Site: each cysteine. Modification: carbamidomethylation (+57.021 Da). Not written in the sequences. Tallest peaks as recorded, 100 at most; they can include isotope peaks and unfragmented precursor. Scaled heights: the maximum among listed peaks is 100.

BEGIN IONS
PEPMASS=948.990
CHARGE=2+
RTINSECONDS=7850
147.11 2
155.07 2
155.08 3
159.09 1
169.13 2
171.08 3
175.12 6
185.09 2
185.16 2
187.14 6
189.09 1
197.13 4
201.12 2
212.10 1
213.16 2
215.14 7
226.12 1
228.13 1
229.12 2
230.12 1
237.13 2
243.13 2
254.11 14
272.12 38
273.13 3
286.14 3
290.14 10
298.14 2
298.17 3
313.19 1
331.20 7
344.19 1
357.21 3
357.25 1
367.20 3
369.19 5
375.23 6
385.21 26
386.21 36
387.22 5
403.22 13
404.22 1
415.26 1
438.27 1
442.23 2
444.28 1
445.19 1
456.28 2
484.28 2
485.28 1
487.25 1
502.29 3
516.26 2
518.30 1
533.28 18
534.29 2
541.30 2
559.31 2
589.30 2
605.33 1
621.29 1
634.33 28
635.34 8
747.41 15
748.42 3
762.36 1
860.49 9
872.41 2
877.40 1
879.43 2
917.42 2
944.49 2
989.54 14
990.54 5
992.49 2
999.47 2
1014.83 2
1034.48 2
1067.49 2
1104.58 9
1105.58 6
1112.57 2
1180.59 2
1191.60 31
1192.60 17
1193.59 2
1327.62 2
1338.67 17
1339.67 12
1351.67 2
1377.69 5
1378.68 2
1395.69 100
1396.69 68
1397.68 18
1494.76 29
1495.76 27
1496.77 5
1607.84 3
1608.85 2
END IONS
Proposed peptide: STTLVGFSDELITFPNR (confidence 99%)
Calculated mass: 1895.9629 Da
Matched intensity: 82%
Bond coverage: 14 of 16
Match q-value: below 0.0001
Source protein: Mechanosensitive ion channel MscS domain-containing protein (B9G79_08825, A0A1Z3N862)
Residues: 215-231
Organism: Bdellovibrio bacteriovorus
Neutral mass: 1895.965 Da
Order taken from the database: S1-T2, P15-N16
Ion assignments:
  175.12 y1 +R
  386.21 y3 +PN
  533.28 y4 +F
  634.33 y5 +T
  747.41 y6 +I
  860.49 y7 +L
  989.54 y8 +E
  1104.58 y9 +D
  1191.60 y10 +S
  1338.67 y11 +F
  1395.69 y12 +G
  1494.76 y13 +V
  1607.84 y14 +L
  189.09 b2 +ST
  290.14 b3 +T
  403.22 b4 +L
  502.29 b5 +V
  559.31 b6 +G
  369.19 y3-NH3
  516.26 y4-NH3
  1377.69 y12-H2O
  171.08 b2-H2O
  272.12 b3-H2O
  385.21 b4-H2O
  484.28 b5-H2O
  541.30 b6-H2O
  375.23 a4
  185.16 int(LV-CO)
  187.14 int(TL-CO)
  197.13 int(TL-H2O)
  212.10 int(PN)
  213.16 int(LV)
  215.14 int(TL)
  243.13 int(EL)
  415.26 int(TTLV)
  445.19 int(SDEL)
  273.13 b3-H2O M+1
  387.22 y3 M+1
  485.28 b5-H2O M+1
  534.29 y4 M+1
  635.34 y5 M+1
  748.42 y6 M+1
  990.54 y8 M+1
  1105.58 y9 M+1
  1192.60 y10 M+1
  1378.68 y12-H2O M+1
  1396.69 y12 M+1
  1495.76 y13 M+1
  1496.77 y13 M+2
  1608.85 y14 M+1

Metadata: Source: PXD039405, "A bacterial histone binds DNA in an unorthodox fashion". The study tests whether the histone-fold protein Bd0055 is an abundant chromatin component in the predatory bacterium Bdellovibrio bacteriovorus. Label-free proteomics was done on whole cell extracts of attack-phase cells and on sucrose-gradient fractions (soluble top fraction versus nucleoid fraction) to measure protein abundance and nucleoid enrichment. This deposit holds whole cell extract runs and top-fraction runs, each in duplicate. Sample details: organism: Bdellovibrio bacteriovorus; material: cells; extract: whole cell extract; method: Q Exactive, HCD, 120 min gradient. The protease used was trypsin. Fragmentation = HCD.